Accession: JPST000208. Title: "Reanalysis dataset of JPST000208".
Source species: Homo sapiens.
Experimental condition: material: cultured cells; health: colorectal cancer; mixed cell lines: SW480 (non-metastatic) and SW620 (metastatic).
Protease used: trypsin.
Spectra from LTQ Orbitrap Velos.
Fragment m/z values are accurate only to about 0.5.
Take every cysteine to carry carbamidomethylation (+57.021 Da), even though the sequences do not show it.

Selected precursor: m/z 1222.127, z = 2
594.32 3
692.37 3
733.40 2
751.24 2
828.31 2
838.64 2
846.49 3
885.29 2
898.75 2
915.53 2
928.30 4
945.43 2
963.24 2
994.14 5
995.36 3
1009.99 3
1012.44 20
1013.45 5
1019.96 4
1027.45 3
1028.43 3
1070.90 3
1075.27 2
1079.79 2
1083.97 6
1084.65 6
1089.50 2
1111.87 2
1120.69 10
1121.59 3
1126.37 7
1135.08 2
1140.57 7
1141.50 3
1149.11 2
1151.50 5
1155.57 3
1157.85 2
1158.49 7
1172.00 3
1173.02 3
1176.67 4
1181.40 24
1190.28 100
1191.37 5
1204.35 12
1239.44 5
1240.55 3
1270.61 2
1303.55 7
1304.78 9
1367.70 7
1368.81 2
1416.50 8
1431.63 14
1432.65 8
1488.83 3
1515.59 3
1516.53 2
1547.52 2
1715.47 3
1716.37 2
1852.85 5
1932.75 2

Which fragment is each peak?
m/z 594.32: y6
m/z 828.31: y8
m/z 1012.44: y10
m/z 1140.57: y11
m/z 1852.85: y17
m/z 1019.96: y19++
m/z 1083.97: y20++
m/z 928.30: b8
m/z 1027.45: b9
m/z 1190.28: b10
m/z 1303.55: b11
m/z 1431.63: b12
m/z 1120.69: b20++
m/z 1013.45: y10 13C
m/z 1141.50: y11 13C
m/z 1191.37: b10 13C
m/z 1432.65: b12 13C

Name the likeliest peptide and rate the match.
1) M[Oxidation]EKGEHSIVYLKPSYAFGSVGK	confident

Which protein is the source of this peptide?
Peptidyl-prolyl cis-trans isomerase FKBP4 (FKBP4, Q02790), residues 211 to 232.